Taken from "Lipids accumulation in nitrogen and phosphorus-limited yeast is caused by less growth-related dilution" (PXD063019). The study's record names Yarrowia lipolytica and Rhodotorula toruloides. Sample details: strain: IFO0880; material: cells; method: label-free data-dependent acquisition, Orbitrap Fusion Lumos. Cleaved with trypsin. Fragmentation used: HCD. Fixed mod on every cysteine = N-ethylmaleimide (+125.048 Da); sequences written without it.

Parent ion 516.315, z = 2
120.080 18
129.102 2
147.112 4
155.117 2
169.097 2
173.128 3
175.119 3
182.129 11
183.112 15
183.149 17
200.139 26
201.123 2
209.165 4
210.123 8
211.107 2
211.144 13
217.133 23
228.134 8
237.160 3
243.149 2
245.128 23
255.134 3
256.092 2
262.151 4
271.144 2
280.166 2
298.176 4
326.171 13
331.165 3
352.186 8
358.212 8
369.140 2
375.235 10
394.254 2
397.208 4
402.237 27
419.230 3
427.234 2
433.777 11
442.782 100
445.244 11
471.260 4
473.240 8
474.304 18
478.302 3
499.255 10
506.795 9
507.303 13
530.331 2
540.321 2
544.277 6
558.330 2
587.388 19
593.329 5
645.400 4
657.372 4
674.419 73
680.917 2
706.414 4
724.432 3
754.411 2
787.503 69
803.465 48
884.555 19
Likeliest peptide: FPLSLVLSR [very strong]
Mods: none
Formula: C49H82N12O12
Theoretical neutral mass: 1030.6175 Da
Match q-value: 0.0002
Stretches of unproven order: none
Interpreted peaks:
| m/z | ion |
|---|---|
| 120.08 | Imm-F |
| 173.13 | int(LS-CO) |
| 175.12 | y_1 |
| 183.11 | int(LS-H2O) |
| 183.15 | int(PL-CO) |
| 201.12 | int(LS) |
| 211.14 | int(PL) |
| 217.13 | a_2 |
| 245.13 | b_2 |
| 262.15 | y_2 |
| 280.17 | int(PLS-H2O) |
| 298.18 | int(PLS) |
| 358.21 | b_3 |
| 375.24 | y_3 |
| 394.25 | y_7²⁺ |
| 427.23 | b_4-H2O |
| 433.78 | y_8-H2O²⁺ |
| 442.78 | y_8²⁺ |
| 445.24 | b_4 |
| 474.30 | y_4 |
| 530.33 | a_5 |
| 540.32 | b_5-H2O |
| 558.33 | b_5 |
| 587.39 | y_5 |
| 674.42 | y_6 |
| 787.50 | y_7 |
| 884.56 | y_8 |